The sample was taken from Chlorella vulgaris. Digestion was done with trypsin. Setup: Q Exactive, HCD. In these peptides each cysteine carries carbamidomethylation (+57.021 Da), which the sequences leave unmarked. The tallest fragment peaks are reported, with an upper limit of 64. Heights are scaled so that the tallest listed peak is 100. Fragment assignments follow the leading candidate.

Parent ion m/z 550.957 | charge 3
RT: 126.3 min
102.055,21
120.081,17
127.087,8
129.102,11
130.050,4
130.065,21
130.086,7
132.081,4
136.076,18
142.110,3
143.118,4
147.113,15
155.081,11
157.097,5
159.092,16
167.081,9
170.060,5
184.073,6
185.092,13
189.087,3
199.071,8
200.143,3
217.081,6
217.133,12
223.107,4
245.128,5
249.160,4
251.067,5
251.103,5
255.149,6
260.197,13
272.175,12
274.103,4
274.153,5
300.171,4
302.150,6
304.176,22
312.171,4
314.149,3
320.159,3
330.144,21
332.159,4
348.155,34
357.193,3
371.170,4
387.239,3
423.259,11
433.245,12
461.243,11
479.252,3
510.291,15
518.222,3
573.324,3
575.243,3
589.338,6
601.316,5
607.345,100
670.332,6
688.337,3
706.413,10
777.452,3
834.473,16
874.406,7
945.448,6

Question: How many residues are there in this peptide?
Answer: The peptide has 15 residues.

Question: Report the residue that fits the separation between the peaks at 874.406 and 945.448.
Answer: The residue mass of alanine (A) is 71.037, which matches the gap of 71.042.

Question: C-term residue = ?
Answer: Residue: lysine (K).

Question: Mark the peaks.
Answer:
- 147.113: y1
- 260.197: y2
- 423.259: y3
- 510.291: y4
- 607.345: y5
- 304.176: y5^2+
- 706.413: y6
- 777.452: y7
- 834.473: y8
- 300.171: b2
- 357.193: b3
- 601.316: b5
- 874.406: b8
- 945.448: b9
- 129.102: y1-H2O
- 130.086: y1-NH3
- 589.338: y5-H2O
- 670.332: b6-H2O
- 272.175: a2
- 127.087: int GP-CO
- 155.081: int GP
- 157.097: int PS-CO
- 167.081: int PS-H2O
- 185.092: int PS
- 189.087: int SE-CO
- 199.071: int SE-H2O
- 217.081: int SE
- 217.133: int PF-CO
- 223.107: int SY-CO
- 245.128: int PF
- 251.103: int SY
- 274.103: int SEG
- 302.150: int GPF
- 314.149: int PFS-H2O
- 330.144: int PSY-H2O
- 332.159: int PFS
- 348.155: int PSY
- 461.243: int PSYL
- 518.222: int PFSEG
- 102.055: E immonium
- 120.081: F immonium
- 136.076: Y immonium
- 159.092: W immonium

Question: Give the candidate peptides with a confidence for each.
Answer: WLGPFSEGAVPSYLK
Confidence in the match: near certain, 99%
Alternative assignments: none close

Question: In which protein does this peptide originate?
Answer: Chlorophyll a-b binding protein, chloroplastic (D9Q98_002614, A0A9D4YZI8), residues 40 to 54.

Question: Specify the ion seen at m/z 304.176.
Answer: That's y5^2+ at m/z 304.176, in other words the last 5 residues (PSYLK), charge 2+.